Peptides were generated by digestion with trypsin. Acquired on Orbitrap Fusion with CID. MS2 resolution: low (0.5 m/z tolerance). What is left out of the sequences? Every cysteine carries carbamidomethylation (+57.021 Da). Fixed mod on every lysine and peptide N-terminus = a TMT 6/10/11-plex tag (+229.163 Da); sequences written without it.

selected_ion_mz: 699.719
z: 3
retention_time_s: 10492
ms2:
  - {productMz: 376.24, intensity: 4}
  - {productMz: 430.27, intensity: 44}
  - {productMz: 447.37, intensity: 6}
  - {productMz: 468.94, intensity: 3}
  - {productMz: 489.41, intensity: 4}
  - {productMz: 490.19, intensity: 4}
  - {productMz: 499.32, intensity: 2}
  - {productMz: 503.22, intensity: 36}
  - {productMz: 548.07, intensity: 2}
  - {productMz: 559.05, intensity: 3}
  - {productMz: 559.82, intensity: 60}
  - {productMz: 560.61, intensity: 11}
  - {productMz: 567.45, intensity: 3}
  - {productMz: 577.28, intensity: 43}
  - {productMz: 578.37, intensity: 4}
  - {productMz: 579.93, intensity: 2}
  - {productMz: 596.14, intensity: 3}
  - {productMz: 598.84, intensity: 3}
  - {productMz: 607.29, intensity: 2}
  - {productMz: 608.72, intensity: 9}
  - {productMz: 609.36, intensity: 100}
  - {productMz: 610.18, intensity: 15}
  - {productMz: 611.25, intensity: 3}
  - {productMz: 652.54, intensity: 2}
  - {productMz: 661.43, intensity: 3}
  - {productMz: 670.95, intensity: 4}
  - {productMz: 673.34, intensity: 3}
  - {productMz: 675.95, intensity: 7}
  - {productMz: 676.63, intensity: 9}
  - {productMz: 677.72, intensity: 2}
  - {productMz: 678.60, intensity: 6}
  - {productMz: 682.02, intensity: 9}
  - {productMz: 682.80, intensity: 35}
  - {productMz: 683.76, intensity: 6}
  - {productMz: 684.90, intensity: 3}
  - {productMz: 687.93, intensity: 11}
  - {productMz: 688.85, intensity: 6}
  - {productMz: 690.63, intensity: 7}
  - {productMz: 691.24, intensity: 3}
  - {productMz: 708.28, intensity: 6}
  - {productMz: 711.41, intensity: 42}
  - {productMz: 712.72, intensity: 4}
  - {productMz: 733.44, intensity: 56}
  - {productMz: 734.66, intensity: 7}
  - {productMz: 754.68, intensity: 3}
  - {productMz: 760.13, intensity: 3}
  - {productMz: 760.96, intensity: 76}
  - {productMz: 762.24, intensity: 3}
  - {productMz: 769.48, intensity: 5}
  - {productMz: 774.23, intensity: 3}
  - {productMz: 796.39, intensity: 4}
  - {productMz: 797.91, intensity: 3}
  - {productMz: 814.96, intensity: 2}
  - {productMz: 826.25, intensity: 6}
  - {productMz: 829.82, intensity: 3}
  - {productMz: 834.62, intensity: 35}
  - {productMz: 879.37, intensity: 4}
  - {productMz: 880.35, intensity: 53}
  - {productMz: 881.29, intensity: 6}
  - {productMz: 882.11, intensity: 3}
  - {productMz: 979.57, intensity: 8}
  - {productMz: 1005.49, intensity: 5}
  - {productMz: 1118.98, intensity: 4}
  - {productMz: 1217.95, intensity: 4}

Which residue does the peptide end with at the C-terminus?
R = arginine.

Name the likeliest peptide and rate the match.
FMVTPEALVFGVFPSAR
Estimated confidence: confident

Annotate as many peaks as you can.
  430.27 y4+
  577.28 y5+
  676.63 y6+
  733.44 y7+
  880.35 y8+
  979.57 y9+
  607.29 b3+
  708.28 b4+
  1005.49 b7+
  559.82 b8++
  609.36 b9++
  682.80 b10++
  711.41 b11++
  760.96 b12++
  834.62 b13++
  578.37 y5+ M+1
  677.72 y6+ M+1
  881.29 y8+ M+1

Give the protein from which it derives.
RRM domain-containing protein (PAPYR_1547, A0ABQ8UUV6), residues 582 to 598.

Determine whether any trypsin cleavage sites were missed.
None were missed.